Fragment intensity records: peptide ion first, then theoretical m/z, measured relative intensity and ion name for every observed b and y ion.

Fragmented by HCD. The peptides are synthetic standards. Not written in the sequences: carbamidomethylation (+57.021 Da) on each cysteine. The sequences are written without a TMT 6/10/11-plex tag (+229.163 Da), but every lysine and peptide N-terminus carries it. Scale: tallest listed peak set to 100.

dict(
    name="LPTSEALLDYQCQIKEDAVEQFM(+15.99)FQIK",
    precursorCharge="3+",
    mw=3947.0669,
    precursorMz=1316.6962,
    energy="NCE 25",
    mz=np.array([343.254,376.276,489.360,757.429,764.487,828.466,941.551,1044.066,1054.635,1058.591,1110.111,1169.661,1174.632,1186.649,1232.146,1244.653,1267.664,1381.720,1390.214,1447.727,1485.797,1504.269,1519.283,1786.906,1803.417]),
    intensity=np.array([83,50,17,8,8,8,8,8,17,8,17,58,17,17,100,8,25,25,50,8,33,8,8,8,25]),
    assignment=["b1","y1","y2","b5","y4","b6","b7","y13^2","b8","y6","b15^2","b9","b16^2","y7","b17^2","y16^2","b18^2","b20^2","y18^2","y19^2","y10","y20^2","b22^2","b26^2","y26^2"]
)

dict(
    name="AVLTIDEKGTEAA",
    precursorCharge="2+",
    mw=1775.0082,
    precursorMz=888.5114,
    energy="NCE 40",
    mz=np.array([301.207,400.276,513.360,614.407,664.913,693.424,727.492,743.948,805.462,808.469,842.518,934.504,971.561,1049.531,1162.615,1263.663,1376.747]),
    intensity=np.array([100,77,39,30,4,2,7,1,11,4,23,12,6,5,2,4,2]),
    assignment=["b1","b2","b3","b4","b8^2","b9^2","b5","b10^2","y6","b11^2","b6","y7","b7","y8","y9","y10","y11"]
)

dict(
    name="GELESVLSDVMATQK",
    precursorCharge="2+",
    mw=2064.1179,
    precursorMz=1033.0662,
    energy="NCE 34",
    mz=np.array([287.192,376.276,416.234,504.334,529.318,605.382,658.361,676.419,745.393,807.460,844.461,906.528,957.545,1021.555,1044.578,1108.587,1159.604,1221.671,1258.673,1320.740,1389.713,1407.771,1460.750,1536.814,1561.798,1649.898]),
    intensity=np.array([14,79,68,55,38,65,92,62,72,59,92,73,75,32,23,69,100,69,46,23,35,41,21,20,10,10]),
    assignment=["b1","y1","b2","y2","b3","y3","b4","y4","b5","y5","b6","y6","b7","y7","b8","y8","b9","y9","b10","y10","b11","y11","b12","y12","b13","y13"]
)

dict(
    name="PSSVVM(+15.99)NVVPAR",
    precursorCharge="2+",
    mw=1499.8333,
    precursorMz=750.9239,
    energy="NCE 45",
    mz=np.array([175.119,246.156,343.209,414.255,442.277,501.287,541.346,600.355,655.389,699.424,846.459,960.502]),
    intensity=np.array([100,4,64,26,20,65,13,89,18,65,4,5]),
    assignment=["y1","y2","y3","b2","y4","b3","y5","b4","y6","b5","b6","b7"]
)